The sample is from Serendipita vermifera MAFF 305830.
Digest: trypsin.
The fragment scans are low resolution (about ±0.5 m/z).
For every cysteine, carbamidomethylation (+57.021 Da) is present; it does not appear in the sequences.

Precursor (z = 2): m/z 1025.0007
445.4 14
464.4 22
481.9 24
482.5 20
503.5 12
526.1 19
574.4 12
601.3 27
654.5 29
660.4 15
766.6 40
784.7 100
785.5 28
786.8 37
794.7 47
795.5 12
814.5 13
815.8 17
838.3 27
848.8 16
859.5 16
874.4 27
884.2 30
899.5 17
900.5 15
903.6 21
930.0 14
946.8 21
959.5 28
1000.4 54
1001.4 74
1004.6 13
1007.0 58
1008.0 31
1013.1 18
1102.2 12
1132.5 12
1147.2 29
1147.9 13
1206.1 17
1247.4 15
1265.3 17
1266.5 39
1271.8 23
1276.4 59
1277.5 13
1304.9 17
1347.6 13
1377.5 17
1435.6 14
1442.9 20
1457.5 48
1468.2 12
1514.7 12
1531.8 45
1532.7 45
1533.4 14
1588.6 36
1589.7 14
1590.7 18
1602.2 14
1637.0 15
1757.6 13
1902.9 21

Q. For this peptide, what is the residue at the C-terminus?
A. Lysine, i.e. K.

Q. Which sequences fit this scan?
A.
1. GTSSGAGPGTEFTDPIEAVQK	confident

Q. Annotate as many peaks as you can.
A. y7 = 784.7 | y11 = 1276.4 | y9 = 1000.4 | b16-H2O = 1457.5 | y15^2 = 794.7 | y14 = 1531.8 | y14 M+1 = 1532.7 | y14^2 = 766.6 | y15 = 1588.6 | b11-H2O = 884.2 | y7 M+1 = 785.5 | b20 = 1902.9 | b14 = 1265.3 | y8 = 899.5 | y12 = 1377.5 | b14-H2O = 1247.4 | y15 M+1 = 1589.7 | y4 = 445.4 | y11 M+1 = 1277.5 | b13-H2O = 1132.5 | y10^2 or y5 = 574.4 | y14-NH3 = 1514.7

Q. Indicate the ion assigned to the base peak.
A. The identity of the m/z 784.7 peak is y7: the last 7 residues (PIEAVQK), charge 1+.

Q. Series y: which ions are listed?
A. y4, y7, y8, y9, y11, y12, y14 and y15.

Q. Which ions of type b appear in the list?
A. b14 and b20.